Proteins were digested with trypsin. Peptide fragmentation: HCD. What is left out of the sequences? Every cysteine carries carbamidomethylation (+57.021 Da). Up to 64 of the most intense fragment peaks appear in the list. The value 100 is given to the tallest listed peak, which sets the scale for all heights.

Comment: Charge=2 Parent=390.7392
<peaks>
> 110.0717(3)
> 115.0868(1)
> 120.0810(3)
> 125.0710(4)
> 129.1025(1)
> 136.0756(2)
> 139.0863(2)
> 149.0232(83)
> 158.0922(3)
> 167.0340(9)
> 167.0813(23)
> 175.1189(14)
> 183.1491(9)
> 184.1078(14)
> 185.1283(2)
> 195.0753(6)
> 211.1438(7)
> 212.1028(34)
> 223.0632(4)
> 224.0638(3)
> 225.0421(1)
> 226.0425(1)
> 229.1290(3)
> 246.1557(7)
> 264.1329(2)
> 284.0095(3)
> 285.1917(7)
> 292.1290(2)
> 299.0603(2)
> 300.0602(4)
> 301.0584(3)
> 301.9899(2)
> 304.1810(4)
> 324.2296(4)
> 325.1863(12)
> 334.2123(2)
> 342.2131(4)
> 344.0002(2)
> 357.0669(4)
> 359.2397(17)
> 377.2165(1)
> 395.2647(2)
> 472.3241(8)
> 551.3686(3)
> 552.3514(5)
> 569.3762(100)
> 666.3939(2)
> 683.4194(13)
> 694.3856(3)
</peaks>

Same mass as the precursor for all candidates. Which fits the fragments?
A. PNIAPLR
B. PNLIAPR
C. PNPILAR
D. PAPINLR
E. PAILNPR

The peptide is PNPILAR (C).

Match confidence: 0.99
Annotated peaks: 569.3762 is y5, 212.1028 is b2, 359.2397 is y3, 184.1078 is a2, 175.1189 is y1, 683.4194 is y6, 325.1863 is internal-NPI, 183.1491 is internal-PI-CO, 472.3241 is y4, 285.1917 is y5²⁺, 211.1438 is internal-PI, 246.1557 is y2, 195.0753 is b2-NH3, 552.3514 is y5-NH3, 324.2296 is internal-PIL, 342.2131 is y6²⁺, 229.1290 is y2-NH3, 158.0922 is y1-NH3, 292.1290 is b3-NH3, 395.2647 is internal-PILA, 666.3939 is y6-NH3, 185.1283 is internal-LA